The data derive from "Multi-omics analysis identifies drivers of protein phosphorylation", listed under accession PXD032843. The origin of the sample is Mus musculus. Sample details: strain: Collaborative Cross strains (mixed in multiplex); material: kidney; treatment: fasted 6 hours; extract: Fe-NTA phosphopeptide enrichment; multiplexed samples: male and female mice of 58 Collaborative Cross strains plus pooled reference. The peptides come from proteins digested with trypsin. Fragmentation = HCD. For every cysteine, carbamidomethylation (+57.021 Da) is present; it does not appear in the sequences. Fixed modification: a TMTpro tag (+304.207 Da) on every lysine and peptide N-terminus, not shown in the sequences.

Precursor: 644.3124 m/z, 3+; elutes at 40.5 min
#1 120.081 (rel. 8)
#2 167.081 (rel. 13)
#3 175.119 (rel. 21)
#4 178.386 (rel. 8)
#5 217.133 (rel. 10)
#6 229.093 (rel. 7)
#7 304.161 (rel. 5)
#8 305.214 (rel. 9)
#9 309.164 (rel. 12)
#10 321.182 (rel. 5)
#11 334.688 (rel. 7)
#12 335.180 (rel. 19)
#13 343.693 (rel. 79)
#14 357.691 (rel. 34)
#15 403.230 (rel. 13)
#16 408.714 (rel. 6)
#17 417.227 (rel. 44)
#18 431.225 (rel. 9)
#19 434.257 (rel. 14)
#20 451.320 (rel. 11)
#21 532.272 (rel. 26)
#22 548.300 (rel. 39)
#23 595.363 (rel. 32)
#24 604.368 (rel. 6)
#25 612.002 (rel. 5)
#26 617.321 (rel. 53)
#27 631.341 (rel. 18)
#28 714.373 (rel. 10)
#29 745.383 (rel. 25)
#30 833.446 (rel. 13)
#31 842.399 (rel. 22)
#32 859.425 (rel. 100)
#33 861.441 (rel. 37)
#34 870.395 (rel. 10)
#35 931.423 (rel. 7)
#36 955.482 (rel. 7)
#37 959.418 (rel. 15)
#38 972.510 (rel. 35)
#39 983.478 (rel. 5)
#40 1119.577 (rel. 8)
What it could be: {"ENS(ph)PFINNVEVER": "99%"}
Chemical formula: C74[13C]7H129N20[15N]2O30P
Monoisotopic mass: 1929.9158 Da
Mass error: -0.2 ppm
Cleavages seen: 11 of 12
Measured neutral mass: 1929.915 Da
Labelled peaks: 120.081 (imm. F); 175.119 (y1); 229.093 (int(NN)); 304.161 (y2); 305.214 (tag ion); 403.230 (y3); 434.257 (b1); 532.272 (y4); 548.300 (b2); 617.321 (b3-H3PO4); 631.341 (y5); 714.373 (b4-H3PO4); 745.383 (y6); 842.399 (y7-NH3); 859.425 (y7); 861.441 (b5-H3PO4); 931.423 (a5); 955.482 (y8-NH3); 959.418 (b5); 972.510 (y8); 1119.577 (y9)